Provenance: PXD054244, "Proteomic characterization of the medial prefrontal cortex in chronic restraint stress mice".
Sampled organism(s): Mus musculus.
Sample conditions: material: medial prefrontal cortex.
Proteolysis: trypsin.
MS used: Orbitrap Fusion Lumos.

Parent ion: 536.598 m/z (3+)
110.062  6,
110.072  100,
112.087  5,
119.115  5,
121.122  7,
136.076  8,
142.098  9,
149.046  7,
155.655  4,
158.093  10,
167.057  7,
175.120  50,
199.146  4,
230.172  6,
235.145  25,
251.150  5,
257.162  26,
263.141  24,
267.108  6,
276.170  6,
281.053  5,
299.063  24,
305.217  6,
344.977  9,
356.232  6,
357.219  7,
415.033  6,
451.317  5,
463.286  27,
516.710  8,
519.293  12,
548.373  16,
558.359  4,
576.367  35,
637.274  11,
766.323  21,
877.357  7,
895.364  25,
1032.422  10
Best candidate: [+304.2071]-GTLHEENTC[+57.0215]SR (confidence 0.99)
Formula: C58[13C]7H107N19[15N]2O24S | Source protein: Integrin beta-3 (Itgb3, O54890) | Protein positions: 648-658 | Taxon: Mus musculus | Precursor neutral mass: 1606.772 Da | Residues the ladder does not order: G1-T2, N7-S10
Fragment ions: imm. H (110.07) | imm. R-NH3 (112.09) | y1-NH3 (158.09) | y1 (175.12) | internal-LH (251.15) | internal-HE (267.11) | tag ion (305.22) | b4++ (357.22) | b2 (463.29) | y8++ (516.71) | a3 (548.37) | b3-H2O (558.36) | b3 (576.37) | y5 (637.27) | y6 (766.32) | y7-H2O (877.36) | y7 (895.36) | y8 (1032.42)